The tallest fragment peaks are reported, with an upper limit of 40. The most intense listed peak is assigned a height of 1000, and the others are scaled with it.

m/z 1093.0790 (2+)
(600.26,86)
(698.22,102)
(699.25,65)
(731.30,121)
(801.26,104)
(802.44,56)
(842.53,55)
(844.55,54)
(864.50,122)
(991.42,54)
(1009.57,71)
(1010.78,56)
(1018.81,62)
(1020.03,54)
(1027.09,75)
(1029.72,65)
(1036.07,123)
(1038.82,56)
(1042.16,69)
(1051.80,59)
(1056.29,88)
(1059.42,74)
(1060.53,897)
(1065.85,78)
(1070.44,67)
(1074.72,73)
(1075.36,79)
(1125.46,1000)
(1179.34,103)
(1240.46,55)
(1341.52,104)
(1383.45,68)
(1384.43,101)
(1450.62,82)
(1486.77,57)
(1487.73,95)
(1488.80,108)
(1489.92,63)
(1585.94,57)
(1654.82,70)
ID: [+229.1629]-QLEMLTDPSVSQQINPR (confidence 90%)
Modifications: a TMT 6/10/11-plex tag on the N-terminus; Molecular formula: C90[13C]4H158N25[15N]O31S; Calculated mass: 2184.1412 Da; Intensity explained: 49%; Cleavages seen: 6 of 16; Protein match: HAUS augmin-like complex subunit 3 (HAUS3, Q68CZ6); Location: 422-438; Species: Homo sapiens; Observed mass: 2184.143 Da
Matched peaks: 842.53 (y7), 1125.46 (y10), 1240.46 (y11), 1341.52 (y12), 600.26 (b3), 731.30 (b4), 844.55 (b5), 1060.53 (b7)

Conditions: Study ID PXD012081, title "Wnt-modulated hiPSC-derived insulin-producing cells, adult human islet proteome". The sample was obtained from Homo sapiens. Proteins were cut into peptides with trypsin. Mass spectrometer Orbitrap Fusion, fragmentation CID. MS2 resolution: low (0.5 m/z tolerance).